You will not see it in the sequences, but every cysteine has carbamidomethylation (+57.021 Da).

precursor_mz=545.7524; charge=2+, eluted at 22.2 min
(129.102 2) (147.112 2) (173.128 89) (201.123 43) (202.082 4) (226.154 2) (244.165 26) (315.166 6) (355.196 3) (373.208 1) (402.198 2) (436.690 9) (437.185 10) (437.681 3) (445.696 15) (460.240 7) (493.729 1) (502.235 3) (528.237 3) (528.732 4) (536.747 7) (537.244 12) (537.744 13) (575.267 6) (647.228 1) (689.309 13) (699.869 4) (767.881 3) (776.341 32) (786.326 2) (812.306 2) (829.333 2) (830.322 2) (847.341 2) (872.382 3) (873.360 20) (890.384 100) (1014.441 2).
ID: SLNSNDSEPK [confident, 99%]
Chemical formula: C43H71N13O20
Calculated monoisotopic mass: 1089.4938 Da
Mass error: -3.3 ppm
Share of listed intensity explained: 94%
Backbone bonds with an ion: 9 of 9
Taxon: Homo sapiens
Observed mass: 1089.490 Da
Assigned peaks:
147.112	y1+
244.165	y2+
373.208	y3+
460.240	y4+
575.267	y5+
689.309	y6+
776.341	y7+
890.384	y8+
445.696	y8++
502.235	y9++
201.123	b2+
315.166	b3+
402.198	b4+
847.341	b8+
129.102	y1-H2O+
226.154	y2-H2O+
355.196	y3-H2O+
873.360	y8-NH3+
436.690	y8-H2O++
437.185	y8-NH3++
493.729	y9-NH3++
829.333	b8-H2O+
830.322	b8-NH3+
173.128	a2+
536.747	parent-H2O++
537.244	parent-NH3++
202.082	int. NS
537.744	parent-NH3++ isotope

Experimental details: Biological source: Homo sapiens. Fragmentation | HCD.